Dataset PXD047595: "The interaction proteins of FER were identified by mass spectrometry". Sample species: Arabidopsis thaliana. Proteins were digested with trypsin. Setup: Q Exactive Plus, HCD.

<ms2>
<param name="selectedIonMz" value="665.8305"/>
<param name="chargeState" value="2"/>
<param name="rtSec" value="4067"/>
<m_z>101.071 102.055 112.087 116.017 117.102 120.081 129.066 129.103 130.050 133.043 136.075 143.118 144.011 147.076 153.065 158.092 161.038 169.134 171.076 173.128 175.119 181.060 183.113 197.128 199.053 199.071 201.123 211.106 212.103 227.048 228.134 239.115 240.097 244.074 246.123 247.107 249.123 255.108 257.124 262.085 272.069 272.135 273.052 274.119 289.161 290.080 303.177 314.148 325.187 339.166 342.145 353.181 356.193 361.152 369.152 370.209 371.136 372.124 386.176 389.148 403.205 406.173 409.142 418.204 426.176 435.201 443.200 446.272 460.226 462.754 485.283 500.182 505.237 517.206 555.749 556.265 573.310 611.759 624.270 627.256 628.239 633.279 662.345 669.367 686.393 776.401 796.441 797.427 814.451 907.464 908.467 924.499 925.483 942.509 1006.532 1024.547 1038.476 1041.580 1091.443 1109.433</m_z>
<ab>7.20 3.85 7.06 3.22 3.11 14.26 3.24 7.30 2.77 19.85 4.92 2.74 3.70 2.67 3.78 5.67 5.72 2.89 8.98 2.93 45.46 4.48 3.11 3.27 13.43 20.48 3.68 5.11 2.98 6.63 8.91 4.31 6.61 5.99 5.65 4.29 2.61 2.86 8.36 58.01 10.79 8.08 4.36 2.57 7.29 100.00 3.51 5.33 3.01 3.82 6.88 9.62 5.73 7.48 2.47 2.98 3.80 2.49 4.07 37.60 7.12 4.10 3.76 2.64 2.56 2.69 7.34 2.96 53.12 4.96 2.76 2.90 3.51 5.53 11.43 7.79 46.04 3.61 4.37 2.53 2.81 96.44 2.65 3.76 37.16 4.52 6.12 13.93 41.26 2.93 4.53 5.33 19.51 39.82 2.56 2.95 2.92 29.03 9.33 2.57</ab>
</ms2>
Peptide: C[Carbamidomethyl]EVQQLLGNNR
How sure: secure
Competing matches: none found
Modifications: carbamidomethylation on C1
Error: +0.4 ppm
Share of listed intensity explained: 62%
Backbone bonds with an ion: 9 of 10
Protein match: ATP synthase subunit beta, chloroplastic (atpB, P19366)
Residues: 63-73
Taxon: Arabidopsis thaliana
Neutral mass: 1329.646 Da
Stretches of unproven order: C1-E2
Ion assignments:
imm. Q 101.071
imm. E 102.055
imm. R-NH3 112.087
a1 133.043
y1-NH3 158.092
y1 175.119
internal VQ 228.134
internal QQ 257.124
a2 262.085
b2-H2O 272.069
y2-NH3 272.135
y2 289.161
b2 290.080
internal VQQ 356.193
a3 361.152
internal QQL 370.209
b3-H2O 371.136
y3-NH3 386.176
b3 389.148
y3 403.205
y4-NH3 443.200
y4 460.226
b4-NH3 500.182
b4 517.206
y5 573.310
b5-H2O 627.256
b5-NH3 628.239
y6-NH3 669.367
y6 686.393
y7-NH3 797.427
y7 814.451
y8-NH3 925.483
y8 942.509
y9-NH3 1024.547
y9 1041.580